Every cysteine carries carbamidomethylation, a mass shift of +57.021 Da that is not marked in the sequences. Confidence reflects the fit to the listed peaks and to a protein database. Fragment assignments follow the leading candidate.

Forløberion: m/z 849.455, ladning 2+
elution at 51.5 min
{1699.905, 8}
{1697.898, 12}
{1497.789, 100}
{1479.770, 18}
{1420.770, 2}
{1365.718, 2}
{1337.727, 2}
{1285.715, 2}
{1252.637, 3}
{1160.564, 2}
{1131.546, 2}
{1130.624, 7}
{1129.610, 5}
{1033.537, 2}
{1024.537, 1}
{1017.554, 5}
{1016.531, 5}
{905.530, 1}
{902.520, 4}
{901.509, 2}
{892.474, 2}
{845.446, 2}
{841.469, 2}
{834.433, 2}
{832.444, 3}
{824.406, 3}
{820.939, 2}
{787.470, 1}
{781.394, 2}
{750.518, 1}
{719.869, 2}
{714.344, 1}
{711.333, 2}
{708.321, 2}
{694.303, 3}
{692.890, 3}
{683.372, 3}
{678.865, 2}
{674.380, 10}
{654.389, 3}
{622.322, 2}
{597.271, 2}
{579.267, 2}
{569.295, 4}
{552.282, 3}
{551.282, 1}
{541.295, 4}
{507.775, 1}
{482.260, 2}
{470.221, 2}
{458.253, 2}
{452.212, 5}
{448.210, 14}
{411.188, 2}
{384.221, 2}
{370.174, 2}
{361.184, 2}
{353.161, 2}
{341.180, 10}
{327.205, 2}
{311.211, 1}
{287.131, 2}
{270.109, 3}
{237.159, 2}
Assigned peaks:
361.184: y3
448.210: y4
674.380: y6
787.470: y7
901.509: y8
1016.531: y9
1129.610: y10
1285.715: y12
1497.789: y14
470.221: b5
569.295: b6
1024.537: b10
1337.727: b13
1479.770: y14-H2O
452.212: b5-H2O
551.282: b6-H2O
541.295: a6
1697.898: p
270.109: internal PDG
482.260: internal PDGVL
Top hit: SLPDGVLDNILISDAR, 0.99
Elemental formula: C73H124N20O26; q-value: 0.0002; From protein: TonB-dependent outer membrane receptor ChvT (chvT, A0A0H3CCA6); Peptide ends: one end was not made by the enzyme; Stretches of unproven order: S1-L2, P3-D4, D14-R16

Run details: The sample was sourced from Caulobacter vibrioides NA1000. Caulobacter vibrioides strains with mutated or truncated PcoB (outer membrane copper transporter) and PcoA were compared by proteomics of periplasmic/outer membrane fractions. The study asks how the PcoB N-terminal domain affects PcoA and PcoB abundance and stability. Periplasmic/OM extraction with Zwittergent, FASP digestion with trypsin or trypsin/Glu-C, nanoElute C18 column, timsTOF Pro PASEF, Mascot search. Sample conditions: strain: NA1000; medium: PYE. Enzyme: trypsin. Spectrometer: timsTOF Pro.